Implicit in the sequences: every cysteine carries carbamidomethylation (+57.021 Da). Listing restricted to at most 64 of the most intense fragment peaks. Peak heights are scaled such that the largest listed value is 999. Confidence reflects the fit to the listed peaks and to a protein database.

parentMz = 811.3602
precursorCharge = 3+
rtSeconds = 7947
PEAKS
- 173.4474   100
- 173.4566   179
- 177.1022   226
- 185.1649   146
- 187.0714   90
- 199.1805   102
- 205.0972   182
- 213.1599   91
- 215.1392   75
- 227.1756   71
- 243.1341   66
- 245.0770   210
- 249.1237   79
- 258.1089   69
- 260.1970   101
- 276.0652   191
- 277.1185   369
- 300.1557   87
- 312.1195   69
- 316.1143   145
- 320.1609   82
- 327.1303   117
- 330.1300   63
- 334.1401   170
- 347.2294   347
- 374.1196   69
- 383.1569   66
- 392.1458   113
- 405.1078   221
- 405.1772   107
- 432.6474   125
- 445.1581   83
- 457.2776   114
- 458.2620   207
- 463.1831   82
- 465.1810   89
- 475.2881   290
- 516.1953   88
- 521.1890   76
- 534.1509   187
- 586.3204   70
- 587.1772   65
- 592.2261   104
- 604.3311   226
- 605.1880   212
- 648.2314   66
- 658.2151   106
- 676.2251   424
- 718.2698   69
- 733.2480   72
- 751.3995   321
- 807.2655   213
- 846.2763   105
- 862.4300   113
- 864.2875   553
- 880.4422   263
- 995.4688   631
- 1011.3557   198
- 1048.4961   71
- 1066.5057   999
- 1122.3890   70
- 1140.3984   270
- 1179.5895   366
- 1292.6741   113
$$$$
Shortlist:
* CDEEAAMGFELLADEFEQSIK (0.99)
PTMs: only the fixed ones | Chemical formula: C104H158N24O39S2 | Bond coverage: 18 of 20 | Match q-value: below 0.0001 | Taxon: Fusobacterium nucleatum | Precursor neutral mass: 2431.059 Da | Order not fixed by the main ion series: C1-D2, I20-K21
Peak annotations: 177.1022 = int. GF-CO | 187.0714 = int. AD | 199.1805 = int. LL-CO | 205.0972 = int. GF | 215.1392 = int. EL-CO | 227.1756 = int. LL | 243.1341 = int. EL | 245.0770 = int. DE | 249.1237 = int. FE-CO | 258.1089 = int. EQ | 260.1970 = y2 | 276.0652 = b2 | 277.1185 = int. FE | 300.1557 = int. LAD | 312.1195 = int. EEA-H2O | 316.1143 = int. ADE | 330.1300 = int. EEA | 334.1401 = int. GFE | 347.2294 = y3 | 374.1196 = int. DEE | 392.1458 = int. DEF | 405.1078 = b3 | 405.1772 = int. FEQ | 445.1581 = int. DEEA | 457.2776 = y4-H2O | 458.2620 = y4-NH3 | 463.1831 = int. ADEF | 465.1810 = int. MGFE | 475.2881 = y4 | 521.1890 = int. DEFE | 534.1509 = b4 | 586.3204 = y5-H2O | 587.1772 = b5-H2O | 604.3311 = y5 | 605.1880 = b5 | 648.2314 = a6 | 658.2151 = b6-H2O | 676.2251 = b6 | 751.3995 = y6 | 807.2655 = b7 | 846.2763 = b8-H2O | 862.4300 = y7-H2O | 864.2875 = b8 | 880.4422 = y7 | 995.4688 = y8 | 1011.3557 = b9 | 1048.4961 = y9-H2O | 1066.5057 = y9 | 1122.3890 = b10-H2O | 1140.3984 = b10 | 1179.5895 = y10 | 1292.6741 = y11

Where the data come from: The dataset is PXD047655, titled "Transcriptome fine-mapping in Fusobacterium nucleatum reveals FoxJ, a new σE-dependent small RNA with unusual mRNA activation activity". The specimen is from Fusobacterium nucleatum subsp. nucleatum ATCC 23726. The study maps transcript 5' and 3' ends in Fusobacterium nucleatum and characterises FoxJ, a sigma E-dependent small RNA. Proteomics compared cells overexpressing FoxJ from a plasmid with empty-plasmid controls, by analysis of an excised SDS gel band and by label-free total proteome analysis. Experimental condition: strain: ATCC 23726; material: cells; genome: NZ_CP028109.1. Cleavage enzyme: trypsin. The fragmentation method was HCD, and the measurements were made on Orbitrap Fusion.